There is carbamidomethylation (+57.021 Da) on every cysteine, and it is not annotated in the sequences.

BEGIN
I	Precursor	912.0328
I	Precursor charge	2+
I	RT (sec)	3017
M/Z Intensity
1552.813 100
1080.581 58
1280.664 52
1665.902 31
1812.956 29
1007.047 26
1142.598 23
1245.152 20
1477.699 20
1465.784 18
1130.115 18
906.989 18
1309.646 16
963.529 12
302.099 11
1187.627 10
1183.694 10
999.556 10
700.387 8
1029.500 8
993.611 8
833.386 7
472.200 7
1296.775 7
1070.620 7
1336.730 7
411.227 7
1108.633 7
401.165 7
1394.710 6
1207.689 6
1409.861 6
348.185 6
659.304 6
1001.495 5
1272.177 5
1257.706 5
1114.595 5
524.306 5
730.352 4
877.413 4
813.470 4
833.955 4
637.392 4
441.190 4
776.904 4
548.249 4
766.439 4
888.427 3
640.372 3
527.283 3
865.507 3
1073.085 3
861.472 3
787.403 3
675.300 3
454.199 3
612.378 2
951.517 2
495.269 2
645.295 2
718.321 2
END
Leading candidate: GADAVLLIASVLPDLDIK, good, 90%
Mods: none | Monoisotopic mass: 1822.0452 Da | Matched intensity: 7% | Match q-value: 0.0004
Peak assignments: y(6) (700.387), y(7) (813.470), y(10) (1070.620), y(11) (1183.694), y(12) (1296.775), y(13) (1409.861), b(6) (527.283), b(7) (640.372)

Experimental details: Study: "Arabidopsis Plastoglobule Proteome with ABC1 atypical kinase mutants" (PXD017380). Source organism: Arabidopsis thaliana. Sample details: strain: Col-0; time: 2.5 weeks growth; medium: soil, 16 hour photoperiod. Proteins were subjected to digestion with trypsin. Tandem mass spectra were obtained on Q Exactive.